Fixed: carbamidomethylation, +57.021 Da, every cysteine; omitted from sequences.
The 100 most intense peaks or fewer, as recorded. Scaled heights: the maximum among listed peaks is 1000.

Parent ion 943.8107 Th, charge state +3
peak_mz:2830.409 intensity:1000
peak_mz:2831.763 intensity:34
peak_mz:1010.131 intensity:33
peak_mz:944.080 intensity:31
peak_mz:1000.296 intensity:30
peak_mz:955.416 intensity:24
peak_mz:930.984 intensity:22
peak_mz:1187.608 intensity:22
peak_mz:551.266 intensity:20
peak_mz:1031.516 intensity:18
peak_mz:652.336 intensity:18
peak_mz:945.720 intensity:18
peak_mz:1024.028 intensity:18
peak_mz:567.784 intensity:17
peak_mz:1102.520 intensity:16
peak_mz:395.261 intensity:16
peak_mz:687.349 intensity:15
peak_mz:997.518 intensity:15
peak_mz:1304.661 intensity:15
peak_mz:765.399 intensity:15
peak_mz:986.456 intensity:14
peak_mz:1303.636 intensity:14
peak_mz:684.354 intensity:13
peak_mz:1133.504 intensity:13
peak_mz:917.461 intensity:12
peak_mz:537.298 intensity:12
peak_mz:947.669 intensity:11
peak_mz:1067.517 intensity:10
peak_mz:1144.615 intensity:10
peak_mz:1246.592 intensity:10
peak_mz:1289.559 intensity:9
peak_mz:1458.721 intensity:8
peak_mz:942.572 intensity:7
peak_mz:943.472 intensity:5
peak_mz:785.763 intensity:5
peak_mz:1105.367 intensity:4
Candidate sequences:
#1 SIEEPKGNDYLPLAPAHTLMN[Deamidated]GFSVK | fairly confident
Mods: deamidation on N21
Molecular formula: C127H197N31O40S
Theoretical neutral mass: 2828.4055 Da
Precursor mass error: +1.7 ppm
Explained intensity: 10%
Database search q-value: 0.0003
Source protein: TonB-dependent receptor (Fjoh_3901, A5FD15)
Location: 612-637
Organism: Flavobacterium johnsoniae
Neutral mass: 2828.410 Da
Annotated peaks: 537.298 (y5) | 567.784 (y10²⁺) | 652.336 (y6) | 684.354 (b6) | 687.349 (y13²⁺) | 997.518 (y9) | 1024.028 (b19²⁺) | 1133.504 (b10) | 1187.608 (y11-H2O) | 1246.592 (b11)

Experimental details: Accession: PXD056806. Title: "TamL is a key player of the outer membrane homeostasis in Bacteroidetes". Species of origin: Flavobacterium johnsoniae. Sample conditions: medium: CYE medium. Protease used: trypsin. The data come from timsTOF Pro.